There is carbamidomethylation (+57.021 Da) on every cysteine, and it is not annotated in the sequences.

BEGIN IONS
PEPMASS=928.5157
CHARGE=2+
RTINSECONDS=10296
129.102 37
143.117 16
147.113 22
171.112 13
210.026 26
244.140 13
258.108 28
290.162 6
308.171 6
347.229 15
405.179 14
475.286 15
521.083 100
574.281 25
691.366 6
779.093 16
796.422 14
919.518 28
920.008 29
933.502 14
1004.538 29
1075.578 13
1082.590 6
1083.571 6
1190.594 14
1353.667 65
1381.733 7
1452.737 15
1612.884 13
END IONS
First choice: SRPAAELASSLANLGATVK - fairly confident, 90%
Theoretical neutral mass: 1855.0163 Da | Error: +0.3 ppm | Matched intensity: 34% | Protein match: Dihydrofolate synthase/folylpolyglutamate synthase (folC, Q88LD8) | Taxon: Pseudomonas putida
Annotated peaks: 129.102 y1-H2O, 147.113 y1, 244.140 b2, 347.229 y3, 475.286 y5, 691.366 b14++, 796.422 b8, 919.518 parent-H2O++, 920.008 parent-NH3++, 1083.571 b11, 1381.733 b14, 1612.884 y17
Likely also present: ADAFVYDAPYNVVAVDK (2+, m/z 928.96): 258.108 b3, 405.179 b4, 1004.538 y9, 1075.578 y10, 1190.594 y11, 1353.667 y12, 1452.737 y13

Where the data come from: The sample was obtained from Pseudomonas putida KT2440. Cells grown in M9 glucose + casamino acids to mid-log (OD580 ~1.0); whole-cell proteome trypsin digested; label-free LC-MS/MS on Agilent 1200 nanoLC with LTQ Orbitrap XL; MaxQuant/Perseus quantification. The protease used was trypsin. What were the spectra measured on? LTQ Orbitrap XL.